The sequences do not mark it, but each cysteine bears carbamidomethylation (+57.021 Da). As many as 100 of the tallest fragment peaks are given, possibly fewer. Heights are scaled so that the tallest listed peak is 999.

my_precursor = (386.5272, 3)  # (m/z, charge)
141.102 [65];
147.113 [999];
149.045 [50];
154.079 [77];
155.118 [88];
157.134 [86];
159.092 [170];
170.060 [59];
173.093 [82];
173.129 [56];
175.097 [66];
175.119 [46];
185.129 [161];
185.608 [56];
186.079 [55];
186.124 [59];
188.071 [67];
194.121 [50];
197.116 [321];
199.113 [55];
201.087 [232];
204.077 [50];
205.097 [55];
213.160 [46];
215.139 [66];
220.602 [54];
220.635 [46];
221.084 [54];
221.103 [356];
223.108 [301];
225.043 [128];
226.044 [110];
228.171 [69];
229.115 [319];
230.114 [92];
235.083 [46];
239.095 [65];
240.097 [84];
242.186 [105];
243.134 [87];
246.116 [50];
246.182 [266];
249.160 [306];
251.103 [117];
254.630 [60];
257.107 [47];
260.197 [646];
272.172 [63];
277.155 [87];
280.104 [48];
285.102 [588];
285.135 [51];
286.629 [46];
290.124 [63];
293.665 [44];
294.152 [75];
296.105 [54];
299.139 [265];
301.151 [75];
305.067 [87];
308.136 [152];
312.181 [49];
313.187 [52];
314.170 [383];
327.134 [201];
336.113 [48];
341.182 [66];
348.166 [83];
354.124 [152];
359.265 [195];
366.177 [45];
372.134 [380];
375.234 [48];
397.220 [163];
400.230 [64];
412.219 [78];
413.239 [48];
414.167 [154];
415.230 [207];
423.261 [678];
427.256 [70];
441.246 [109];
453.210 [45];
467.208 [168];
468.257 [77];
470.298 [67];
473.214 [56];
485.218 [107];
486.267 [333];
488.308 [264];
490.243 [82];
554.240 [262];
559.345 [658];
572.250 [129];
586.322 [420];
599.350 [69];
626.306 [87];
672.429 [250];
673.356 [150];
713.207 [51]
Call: M(ox)HSLSYYLK
Confidence in the match: 99%
Next best: none in contention
Mods: oxidation on M1
Chemical formula: C53H80N12O15S
Matched intensity: 38%
Bonds covered: 7 of 8
Protein match: SPARC-like protein 1 (Sparcl1, P70663)
Residues: 362-370
Taxon: Mus musculus
Measured neutral mass: 1156.560 Da
Stretches of unproven order: M1-H2
Fragment matches:
147.113,y1
423.261,y3
260.197,y2
285.102,b2
586.322,y4
372.134,b3
221.103,b2-64
554.240,b5-18
467.208,b4-18
414.167,SYY internal
308.136,b3-64
354.124,b3-18
673.356,y5
572.250,b5
485.218,b4
242.186,y2-18
257.107,a2
286.629,b5^2
293.665,y4^2

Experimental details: Organism of origin: Mus musculus. Sample conditions: material: cerebrospinal fluid. Digestion of the proteins employed trypsin. The peptide ions were fragmented by HCD; the mass spectrometer was Q Exactive HF.